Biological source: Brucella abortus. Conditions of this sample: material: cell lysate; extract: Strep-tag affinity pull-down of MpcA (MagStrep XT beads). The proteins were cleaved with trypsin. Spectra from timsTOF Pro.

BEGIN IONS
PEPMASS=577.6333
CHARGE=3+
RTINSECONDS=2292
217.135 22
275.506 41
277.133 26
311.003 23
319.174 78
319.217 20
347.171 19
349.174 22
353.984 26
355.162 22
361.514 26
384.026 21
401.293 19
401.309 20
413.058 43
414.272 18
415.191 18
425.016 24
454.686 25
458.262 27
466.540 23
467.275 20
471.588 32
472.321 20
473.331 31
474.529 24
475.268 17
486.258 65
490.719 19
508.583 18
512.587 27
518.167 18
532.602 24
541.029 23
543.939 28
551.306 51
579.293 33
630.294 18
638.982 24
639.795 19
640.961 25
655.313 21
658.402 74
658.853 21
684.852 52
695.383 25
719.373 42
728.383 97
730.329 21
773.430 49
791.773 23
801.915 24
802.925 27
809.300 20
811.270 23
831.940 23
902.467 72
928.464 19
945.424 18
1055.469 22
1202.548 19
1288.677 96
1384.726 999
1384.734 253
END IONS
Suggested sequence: AGFAPGEAKEDWAILR
Chance of being right: 99%
Modifications: none | Precursor error: -0.4 ppm | Bonds covered: 9 of 15 | Protein: NADH-quinone oxidoreductase (nuoG, Q57DU5) | Location: 584-599 | Protein's organism: Brucella abortus
Fragment matches:
a4	319.174
b4	347.171
internal APGE	355.162
y3	401.293
y4	472.321
y9^2+	551.306
b7	630.294
y5	658.402
y13-H2O^2+	719.373
y13^2+	728.383
y6	773.430
y14^2+	801.915
y7	902.467
b11-H2O	1055.469
y12	1384.726